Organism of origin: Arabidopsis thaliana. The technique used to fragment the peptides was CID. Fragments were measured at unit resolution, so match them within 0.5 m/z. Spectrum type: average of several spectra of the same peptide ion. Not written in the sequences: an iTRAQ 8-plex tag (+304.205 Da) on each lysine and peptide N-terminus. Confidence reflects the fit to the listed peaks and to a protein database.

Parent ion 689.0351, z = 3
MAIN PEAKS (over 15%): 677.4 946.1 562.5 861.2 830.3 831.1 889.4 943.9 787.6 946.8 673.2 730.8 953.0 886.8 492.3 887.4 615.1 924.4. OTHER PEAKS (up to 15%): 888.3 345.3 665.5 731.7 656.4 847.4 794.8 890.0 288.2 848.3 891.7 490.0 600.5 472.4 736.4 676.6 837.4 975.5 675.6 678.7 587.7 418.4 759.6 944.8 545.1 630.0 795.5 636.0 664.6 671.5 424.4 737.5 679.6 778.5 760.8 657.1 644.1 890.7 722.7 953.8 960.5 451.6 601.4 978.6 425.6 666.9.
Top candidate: IFVGGISYSTDEFGLR (90%)
PTMs: only the fixed ones; Matched intensity: 35%; Organism: Arabidopsis thaliana
Ions assigned: 288.2: y2, 345.3: y3, 418.4: b1, 492.3: y4, 562.5: b8-H2O 2+, 587.7: y10 2+, 615.1: b9 2+, 665.5: b10 2+, 673.2: y12 2+, 736.4: y6, 778.5: b5, 787.6: b12 2+, 837.4: y7, 861.2: b13 2+, 889.4: b14 2+, 891.7: b6, 924.4: y8, 946.1: b15 2+, 960.5: b7-H2O, 978.6: b7